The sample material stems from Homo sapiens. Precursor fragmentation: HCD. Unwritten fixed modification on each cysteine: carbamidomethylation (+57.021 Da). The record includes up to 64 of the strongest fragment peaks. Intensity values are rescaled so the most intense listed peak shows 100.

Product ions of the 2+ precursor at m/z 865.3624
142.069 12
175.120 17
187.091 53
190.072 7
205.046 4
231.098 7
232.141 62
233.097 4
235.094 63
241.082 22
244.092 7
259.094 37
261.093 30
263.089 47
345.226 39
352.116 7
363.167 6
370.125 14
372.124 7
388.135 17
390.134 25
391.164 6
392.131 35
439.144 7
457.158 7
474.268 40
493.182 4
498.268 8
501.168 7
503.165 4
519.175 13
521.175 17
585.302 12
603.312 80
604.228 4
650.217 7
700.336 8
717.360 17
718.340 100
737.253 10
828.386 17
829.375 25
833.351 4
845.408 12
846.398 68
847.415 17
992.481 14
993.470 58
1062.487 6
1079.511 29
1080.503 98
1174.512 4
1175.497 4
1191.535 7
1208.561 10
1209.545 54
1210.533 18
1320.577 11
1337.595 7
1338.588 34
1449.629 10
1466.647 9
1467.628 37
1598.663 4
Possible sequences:
1) MMEEESFQN[+0.9840]EEIGR	probable, 90%
2) MMEEESFQ[+0.9840]NEEIGR	outside chance, 5%
Too few site-determining ions to place the modification firmly.
Precursor mass error: +7.6 ppm; Matched intensity: 82%; Cleavages seen: 13 of 13; Protein match: Spermatogenesis-associated protein 20 (SPATA20, Q8TB22); Protein positions: 115-128; Order taken from the database: none
Peak identities, taking the likeliest candidate:
142.069 12 unassigned
175.120 17 y1
187.091 53 unassigned
190.072 7 unassigned
205.046 4 unassigned
231.098 7 EE-CO internal
232.141 62 y2
233.097 4 ME-CO internal
235.094 63 a2
241.082 22 EE-H2O internal
244.092 7 QN[+0.9840] internal
259.094 37 EE internal
261.093 30 ME internal
263.089 47 b2
345.226 39 y3
352.116 7 unassigned
363.167 6 SFQ internal
370.125 14 EEE-H2O internal
372.124 7 MEE-H2O internal
388.135 17 EEE internal
390.134 25 MEE internal
391.164 6 FQN[+0.9840] internal
392.131 35 b3
439.144 7 unassigned
457.158 7 unassigned
474.268 40 y4
493.182 4 a4
498.268 8 unassigned
501.168 7 unassigned
503.165 4 b4-H2O
519.175 13 MEEE internal
521.175 17 b4
585.302 12 y5-H2O
603.312 80 y5
604.228 4 unassigned
650.217 7 b5
700.336 8 y6-H2O
717.360 17 unassigned
718.340 100 y6
737.253 10 b6
828.386 17 y7-H2O
829.375 25 y7-NH3
833.351 4 unassigned
845.408 12 unassigned
846.398 68 y7
847.415 17 unassigned
992.481 14 unassigned
993.470 58 y8
1062.487 6 y9-H2O
1079.511 29 unassigned
1080.503 98 y9
1174.512 4 unassigned
1175.497 4 unassigned
1191.535 7 y10-H2O
1208.561 10 unassigned
1209.545 54 y10
1210.533 18 unassigned
1320.577 11 y11-H2O
1337.595 7 unassigned
1338.588 34 y11
1449.629 10 y12-H2O
1466.647 9 unassigned
1467.628 37 y12
1598.663 4 y13